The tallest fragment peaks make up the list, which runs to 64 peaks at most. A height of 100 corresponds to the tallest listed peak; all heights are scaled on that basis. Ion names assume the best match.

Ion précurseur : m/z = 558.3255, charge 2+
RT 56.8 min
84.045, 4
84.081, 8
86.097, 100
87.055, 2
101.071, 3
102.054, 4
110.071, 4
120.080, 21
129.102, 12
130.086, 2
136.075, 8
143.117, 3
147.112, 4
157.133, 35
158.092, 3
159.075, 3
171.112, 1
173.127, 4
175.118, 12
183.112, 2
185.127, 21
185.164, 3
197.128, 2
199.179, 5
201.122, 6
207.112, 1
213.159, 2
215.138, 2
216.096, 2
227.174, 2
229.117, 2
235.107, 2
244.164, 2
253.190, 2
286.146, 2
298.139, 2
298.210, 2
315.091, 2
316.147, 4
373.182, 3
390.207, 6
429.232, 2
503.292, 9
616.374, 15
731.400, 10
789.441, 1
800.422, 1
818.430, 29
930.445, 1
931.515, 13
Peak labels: 175.118 y_1 +R | 390.207 y_3 +SQ | 503.292 y_4 +L | 616.374 y_5 +I | 731.400 y_6 +D | 818.430 y_7 +S | 931.515 y_8 +I | 185.127 b_2 +AL | 298.210 b_3 +I | 158.092 y_1-17 | 286.146 y_2-17 | 373.182 y_3-17 | 800.422 y_7-18 | 157.133 a_2 | 173.127 int. IS-28 | 183.112 int. IS-18 | 199.179 int. LI-28 | 201.122 int. IS | 216.096 int. SQ | 227.174 int. LI | 229.117 int. DI | 298.139 int. ISD-18 | 316.147 int. ISD | 429.232 int. LISD | 84.045 imm Q-17 | 86.097 imm L/I | 101.071 imm Q
Sequence: ALISDILSQR
Match confidence: secure
Modifications: none
Molecular formula: C48H86N14O16
Calculated mass: 1114.6346 Da
Mass error: +1.6 ppm
Share of listed intensity explained: 76%
Backbone bonds with an ion: 7 of 9
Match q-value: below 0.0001
From protein: Uncharacterized protein (PTTT1_LOCUS52108, A0A8J9XA50)
Organism: Phaeodactylum tricornutum

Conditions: Sample source (organism): Phaeodactylum tricornutum. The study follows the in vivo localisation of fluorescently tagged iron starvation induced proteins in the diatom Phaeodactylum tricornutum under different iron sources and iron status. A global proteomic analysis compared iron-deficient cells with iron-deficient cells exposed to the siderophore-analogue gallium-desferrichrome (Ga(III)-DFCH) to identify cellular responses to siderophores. Enzyme: trypsin. Mass spectrometer used: Q Exactive Plus.